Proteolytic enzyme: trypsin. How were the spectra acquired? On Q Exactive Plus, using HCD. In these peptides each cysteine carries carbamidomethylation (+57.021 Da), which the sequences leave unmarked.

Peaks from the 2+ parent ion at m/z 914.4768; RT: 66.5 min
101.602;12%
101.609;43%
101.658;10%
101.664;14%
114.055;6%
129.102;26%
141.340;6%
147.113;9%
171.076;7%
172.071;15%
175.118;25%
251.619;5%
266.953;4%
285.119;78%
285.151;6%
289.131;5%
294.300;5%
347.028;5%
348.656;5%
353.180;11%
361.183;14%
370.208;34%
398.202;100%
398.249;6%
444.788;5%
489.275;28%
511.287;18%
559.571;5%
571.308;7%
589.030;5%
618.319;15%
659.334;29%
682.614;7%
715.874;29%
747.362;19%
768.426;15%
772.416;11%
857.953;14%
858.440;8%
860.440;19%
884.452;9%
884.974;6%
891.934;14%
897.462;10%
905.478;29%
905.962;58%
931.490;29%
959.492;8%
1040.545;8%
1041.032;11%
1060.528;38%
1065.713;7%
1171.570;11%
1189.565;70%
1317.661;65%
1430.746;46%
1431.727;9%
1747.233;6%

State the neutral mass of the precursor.
M = (m/z − 1.00728) × 2 = 1826.939 Da.

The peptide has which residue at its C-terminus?
Arginine, written R.

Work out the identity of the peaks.
114.055,b1
171.076,b2
172.071,internal GN
175.118,y1
285.119,b3
361.183,y3
370.208,a4
398.202,b4
489.275,y4
511.287,b5
618.319,y5
659.334,y11²⁺
715.874,y12²⁺
747.362,y6
768.426,b7
772.416,y13²⁺
857.953,y15²⁺
860.440,y7
897.462,b8
905.478,precursor-H2O²⁺
905.962,precursor-NH3²⁺
931.490,y8
1060.528,y9
1171.570,y10-H2O
1189.565,y10
1317.661,y11
1430.746,y12

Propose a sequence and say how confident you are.
(+42.01)-AGNILKEEALEEKGER
Confidence in the match: 0.99